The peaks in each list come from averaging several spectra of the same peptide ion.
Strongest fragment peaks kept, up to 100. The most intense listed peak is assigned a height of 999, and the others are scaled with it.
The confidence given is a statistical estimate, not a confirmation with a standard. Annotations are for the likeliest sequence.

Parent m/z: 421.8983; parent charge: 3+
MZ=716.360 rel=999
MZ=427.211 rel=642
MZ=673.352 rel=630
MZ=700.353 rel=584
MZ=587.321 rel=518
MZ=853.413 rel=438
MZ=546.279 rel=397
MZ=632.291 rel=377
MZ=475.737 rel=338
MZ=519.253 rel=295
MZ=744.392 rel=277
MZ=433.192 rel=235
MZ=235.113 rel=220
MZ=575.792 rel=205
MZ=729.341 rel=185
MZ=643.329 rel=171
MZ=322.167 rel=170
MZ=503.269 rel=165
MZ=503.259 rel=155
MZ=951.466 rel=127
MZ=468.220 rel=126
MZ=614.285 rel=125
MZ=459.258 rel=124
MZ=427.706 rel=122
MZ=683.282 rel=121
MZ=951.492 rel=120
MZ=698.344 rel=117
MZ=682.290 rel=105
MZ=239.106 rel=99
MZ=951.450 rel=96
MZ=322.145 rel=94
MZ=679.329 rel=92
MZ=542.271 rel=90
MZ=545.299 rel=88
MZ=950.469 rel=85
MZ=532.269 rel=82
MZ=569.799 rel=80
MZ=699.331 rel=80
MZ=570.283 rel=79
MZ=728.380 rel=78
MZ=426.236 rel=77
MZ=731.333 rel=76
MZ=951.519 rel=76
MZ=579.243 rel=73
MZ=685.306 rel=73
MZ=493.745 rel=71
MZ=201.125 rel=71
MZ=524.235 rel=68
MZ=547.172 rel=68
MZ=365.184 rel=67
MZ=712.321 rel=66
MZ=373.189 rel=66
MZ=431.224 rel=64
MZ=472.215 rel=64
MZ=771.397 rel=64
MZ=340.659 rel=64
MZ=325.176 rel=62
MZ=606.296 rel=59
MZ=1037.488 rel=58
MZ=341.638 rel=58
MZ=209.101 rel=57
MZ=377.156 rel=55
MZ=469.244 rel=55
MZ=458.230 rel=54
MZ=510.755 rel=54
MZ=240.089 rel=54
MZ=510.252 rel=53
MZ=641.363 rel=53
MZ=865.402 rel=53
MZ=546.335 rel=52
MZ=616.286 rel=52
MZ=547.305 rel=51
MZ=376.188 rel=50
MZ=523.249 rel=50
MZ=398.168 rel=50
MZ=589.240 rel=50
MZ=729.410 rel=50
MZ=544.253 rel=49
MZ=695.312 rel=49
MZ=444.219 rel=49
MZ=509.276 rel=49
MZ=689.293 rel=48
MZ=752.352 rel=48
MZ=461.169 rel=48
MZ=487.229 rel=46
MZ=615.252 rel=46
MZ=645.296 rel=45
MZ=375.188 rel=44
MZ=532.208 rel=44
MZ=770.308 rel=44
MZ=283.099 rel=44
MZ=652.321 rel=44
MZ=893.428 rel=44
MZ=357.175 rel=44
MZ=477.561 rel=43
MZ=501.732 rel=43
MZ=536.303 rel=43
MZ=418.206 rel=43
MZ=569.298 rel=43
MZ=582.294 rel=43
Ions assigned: 459.258 = y4, 587.321 = y5, 716.360 = y6, 853.413 = y7, 427.211 = y7++, 950.469 = y8, 475.737 = y8++, 1037.488 = y9, 519.253 = y9++, 575.792 = y10++, 570.283 = y5-NH3, 698.344 = y6-H2O, 699.331 = y6-NH3, 418.206 = y7-H2O++, 510.252 = y9-H2O++, 444.219 = b8-NH3++, 322.145 = int(SPH), 357.175 = int(EQV), 427.706 = y7++ 13C, 510.755 = y9-H2O++ 13C
Top candidate: ILSPHEQVGQR (firm)
Molecular formula: C54H90N18O17; Calculated monoisotopic mass: 1262.6731 Da; Share of listed intensity explained: 36%; Stretches of unproven order: V8-R11

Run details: The material is from Zea mays. Fragmentation was carried out by CID.